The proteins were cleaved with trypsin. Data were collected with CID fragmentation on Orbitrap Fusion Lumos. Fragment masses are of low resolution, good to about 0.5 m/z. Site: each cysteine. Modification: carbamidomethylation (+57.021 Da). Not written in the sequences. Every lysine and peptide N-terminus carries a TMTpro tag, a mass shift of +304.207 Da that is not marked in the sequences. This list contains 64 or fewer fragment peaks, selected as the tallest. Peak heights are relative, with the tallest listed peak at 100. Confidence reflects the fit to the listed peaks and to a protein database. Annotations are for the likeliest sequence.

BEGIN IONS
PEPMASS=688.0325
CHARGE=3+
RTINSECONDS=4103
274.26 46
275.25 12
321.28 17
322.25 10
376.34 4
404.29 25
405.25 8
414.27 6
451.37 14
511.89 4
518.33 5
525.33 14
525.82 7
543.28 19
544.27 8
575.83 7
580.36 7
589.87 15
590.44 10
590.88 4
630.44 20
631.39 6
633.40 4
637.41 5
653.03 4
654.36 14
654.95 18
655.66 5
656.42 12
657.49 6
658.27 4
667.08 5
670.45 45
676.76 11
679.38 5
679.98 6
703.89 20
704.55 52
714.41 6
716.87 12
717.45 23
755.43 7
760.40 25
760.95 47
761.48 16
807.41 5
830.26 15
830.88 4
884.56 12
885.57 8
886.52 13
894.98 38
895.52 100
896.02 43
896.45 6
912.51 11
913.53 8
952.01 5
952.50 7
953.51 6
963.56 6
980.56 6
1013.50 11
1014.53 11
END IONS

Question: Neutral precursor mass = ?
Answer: First m/z − 1.00728, then × 3: 2061.076 Da.

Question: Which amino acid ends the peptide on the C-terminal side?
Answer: R, arginine.

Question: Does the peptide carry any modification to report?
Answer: No reportable modification.

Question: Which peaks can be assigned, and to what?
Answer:
274.26 → y2
543.28 → y5
656.42 → y6
755.43 → y7
884.56 → y8
1013.50 → y9
575.83 → y10^2
716.87 → y14^2
830.26 → y16^2
404.29 → b1
630.44 → b3
912.51 → b7
589.87 → b9^2
654.36 → b10^2
703.89 → b11^2
760.40 → b12^2
894.98 → b15^2
376.34 → a1
525.33 → b8^2 or y5-H2O
405.25 → b1+i
544.27 → y5+i
631.39 → b3+i
657.49 → y6+i
885.57 → y8+i

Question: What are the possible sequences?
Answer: VPEGPGAHEEVLPGDVR
How sure: 0.99

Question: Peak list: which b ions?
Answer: b1, b3, b7, b9, b10, b11, b12 and b15.